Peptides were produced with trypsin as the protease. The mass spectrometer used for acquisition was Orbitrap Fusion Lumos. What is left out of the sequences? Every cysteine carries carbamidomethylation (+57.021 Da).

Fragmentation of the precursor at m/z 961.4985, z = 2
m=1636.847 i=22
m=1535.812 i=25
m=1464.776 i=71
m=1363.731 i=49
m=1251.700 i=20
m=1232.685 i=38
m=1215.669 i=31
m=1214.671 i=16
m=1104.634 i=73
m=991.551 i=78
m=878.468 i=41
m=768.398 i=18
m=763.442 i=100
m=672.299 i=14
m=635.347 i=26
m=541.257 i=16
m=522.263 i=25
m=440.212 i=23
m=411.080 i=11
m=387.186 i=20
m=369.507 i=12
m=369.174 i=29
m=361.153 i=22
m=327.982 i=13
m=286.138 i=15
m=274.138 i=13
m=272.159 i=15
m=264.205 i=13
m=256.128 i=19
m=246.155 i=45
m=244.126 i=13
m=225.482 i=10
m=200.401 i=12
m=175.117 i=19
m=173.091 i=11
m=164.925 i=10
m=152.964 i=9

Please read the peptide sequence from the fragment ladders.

The precursor ion (m/z 961.4985, charge 2+) has a neutral mass of 1920.982 Da.

y-ion series, C-terminus onward, starting at 19.018 (water plus a proton):
y1 175.117: +156.099 = R
y2 246.155: +71.038 = A
y4 522.263: +276.108 = a gap, perhaps E + F
y5 635.347: +113.084 = L/I
y6 763.442: +128.095 = K
y7 878.468: +115.026 = D
y8 991.551: +113.083 = L/I
y9 1104.634: +113.083 = L/I
y10 1232.685: +128.051 = Q
y11 1363.731: +131.046 = M
y12 1464.776: +101.045 = T
y13 1535.812: +71.036 = A
Delta mass, final y ion to intact peptide (MH+): 386.18 = residues not identified by this step

b ions in order from the N-terminus, measured from a proton (1.007):
b? 286.138: +285.131 = a gap, perhaps E + R, or V + W
b? 387.186: +101.048 = T

That gives <285.131>TATMQLLDKL<276.108>AR; these steps do not settle the rest. Each L may be isoleucine.

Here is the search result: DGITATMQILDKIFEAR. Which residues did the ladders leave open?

- DGI: calculated 285.132, observed 285.131
- FE: calculated 276.111, observed 276.108
Its calculated mass is 1920.998 Da, and the precursor gives 1920.982.

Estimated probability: 0.99
Identified fragments: 175.117: y1+; 246.155: y2+; 522.263: y4+; 635.347: y5+; 763.442: y6+; 878.468: y7+; 991.551: y8+; 1104.634: y9+; 1232.685: y10+; 1363.731: y11+; 1464.776: y12+; 1535.812: y13+; 286.138: b3+; 387.186: b4+; 1214.671: y10-H2O+; 1215.669: y10-NH3+; 369.174: b4-H2O+; 440.212: b5-H2O+; 541.257: b6-H2O+; 672.299: b7-H2O+; 173.091: int. TA; 244.126: int. DK; 256.128: int. TAT-H2O; 272.159: int. GIT; 274.138: int. TAT; 361.153: int. TMQ